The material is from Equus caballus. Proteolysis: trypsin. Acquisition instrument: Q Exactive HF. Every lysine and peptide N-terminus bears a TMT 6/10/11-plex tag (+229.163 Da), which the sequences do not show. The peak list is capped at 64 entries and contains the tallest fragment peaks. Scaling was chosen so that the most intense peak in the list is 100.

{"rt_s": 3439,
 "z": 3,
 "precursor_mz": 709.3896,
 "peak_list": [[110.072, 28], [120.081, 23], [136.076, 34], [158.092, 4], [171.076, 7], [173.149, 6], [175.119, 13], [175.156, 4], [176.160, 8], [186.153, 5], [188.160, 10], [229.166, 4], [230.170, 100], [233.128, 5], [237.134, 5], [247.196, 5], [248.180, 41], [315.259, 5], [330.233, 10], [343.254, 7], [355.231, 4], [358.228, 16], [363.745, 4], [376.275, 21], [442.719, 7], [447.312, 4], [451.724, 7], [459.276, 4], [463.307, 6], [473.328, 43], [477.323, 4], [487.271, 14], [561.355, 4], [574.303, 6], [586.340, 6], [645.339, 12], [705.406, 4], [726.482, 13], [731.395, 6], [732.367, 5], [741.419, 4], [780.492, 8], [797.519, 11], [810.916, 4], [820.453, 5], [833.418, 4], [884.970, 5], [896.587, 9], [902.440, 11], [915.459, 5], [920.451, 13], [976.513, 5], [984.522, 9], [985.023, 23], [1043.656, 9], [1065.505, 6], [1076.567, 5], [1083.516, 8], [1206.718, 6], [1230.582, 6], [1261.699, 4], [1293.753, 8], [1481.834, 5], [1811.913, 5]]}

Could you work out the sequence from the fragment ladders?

Precursor m/z 709.3896 at 3+ works out to 2125.147 Da neutral mass.

y ions, from the C-terminus, starting at water plus a proton (19.018):
y1 376.275: +357.257 = K(+229.16)
y2 473.328: +97.053 = P
y4 726.482: +253.154 = a gap, perhaps P + R
y5 797.519: +71.037 = A
y6 896.587: +99.068 = V
y7 1043.656: +147.069 = F
y8 1206.718: +163.062 = Y
y9 1293.753: +87.035 = S
y11 1481.834: +188.081 = a gap, perhaps G + M, or S + T
Step from the final y ion to the whole peptide (MH+): 644.32 = a gap, left open

Stepping through the b ions from the N-terminus, beginning from a proton (1.007):
b1 358.228: +357.221 = Q with the terminal +229.16
b2 487.271: +129.043 = E
b3 574.303: +87.032 = S
b4 645.339: +71.036 = A
b5 732.367: +87.028 = S
b6 833.418: +101.051 = T
b7 920.451: +87.033 = S
b8 1083.516: +163.065 = Y
b9 1230.582: +147.066 = F

These singly charged ions give only part of the sequence: QESASTSYFVA[gap 253.154]PK.

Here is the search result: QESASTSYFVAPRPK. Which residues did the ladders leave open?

Gap 253.154 -> PR (253.154)
Its calculated mass is 2125.157 Da, and the precursor gives 2125.147.

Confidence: 0.99
Annotated peaks:
- y1 +K, 376.28
- y2 +P, 473.33
- y4 +PR, 726.48
- y4^2, 363.75
- y5 +A, 797.52
- y6 +V, 896.59
- y7 +F, 1043.66
- y8 +Y, 1206.72
- y9 +S, 1293.75
- y11 +ST, 1481.83
- y11^2, 741.42
- y13^2 +SA, 820.45
- y14^2 +E, 884.97
- b1 +Q, 358.23
- b2 +E, 487.27
- b3 +S, 574.30
- b4 +A, 645.34
- b5 +S, 732.37
- b6 +T, 833.42
- b7 +S, 920.45
- b8 +Y, 1083.52
- b9 +F, 1230.58
- y4-NH3^2, 355.23
- y5-NH3, 780.49
- b7-H2O, 902.44
- b8-H2O, 1065.51
- a1, 330.23
- a2, 459.28
- imm. F, 120.08
- imm. Y, 136.08
- intact tag, 230.17